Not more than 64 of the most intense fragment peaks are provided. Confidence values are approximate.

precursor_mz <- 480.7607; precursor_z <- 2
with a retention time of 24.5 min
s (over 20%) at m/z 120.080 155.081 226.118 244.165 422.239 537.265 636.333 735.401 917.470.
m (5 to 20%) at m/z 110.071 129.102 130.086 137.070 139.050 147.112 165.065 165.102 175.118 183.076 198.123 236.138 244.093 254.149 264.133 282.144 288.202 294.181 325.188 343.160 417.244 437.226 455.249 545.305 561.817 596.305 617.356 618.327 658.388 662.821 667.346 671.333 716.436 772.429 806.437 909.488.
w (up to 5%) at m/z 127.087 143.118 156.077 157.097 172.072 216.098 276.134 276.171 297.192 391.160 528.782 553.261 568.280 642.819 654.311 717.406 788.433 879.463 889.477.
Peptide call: AT[-18.0106]AVVDGAFK - fairly high, 90%
Mods: dehydration on T2
Chemical formula: C44H69N11O13
Precursor mass error: -0.8 ppm
Share of listed intensity explained: 62%
Cleavages seen: 9 of 9
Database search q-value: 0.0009
Protein: Peroxiredoxin-2 (PRDX2, P32119)
Location: 17-26
Taxon: Homo sapiens
Stretches of unproven order: none
Annotated peaks:
- imm. F, 120.08
- a2, 127.09
- y1-H2O, 129.10
- y1-NH3, 130.09
- b2-H2O, 137.07
- y1, 147.11
- b2, 155.08
- a3, 198.12
- b3, 226.12
- int. T[-18.0106]AV-H2O, 236.14
- int. DGA, 244.09
- int. T[-18.0106]AV, 254.15
- int. GAF, 276.13
- y2-H2O, 276.17
- y2, 294.18
- a4, 297.19
- b4, 325.19
- int. VDGA, 343.16
- int. DGAF, 391.16
- y4, 422.24
- y5, 537.27
- b7, 596.31
- y6-H2O, 618.33
- y6, 636.33
- b8, 667.35
- y7, 735.40
- y8-H2O, 788.43
- y8, 806.44
- y9, 889.48

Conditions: Species: Homo sapiens. Sample conditions: material: colon biopsy tissue; clinical group: severe ulcerative colitis; treatment: none (no infliximab history). Proteins were subjected to digestion with trypsin. Mass spectrometer: Orbitrap Exploris 480. Fragmentation method: HCD.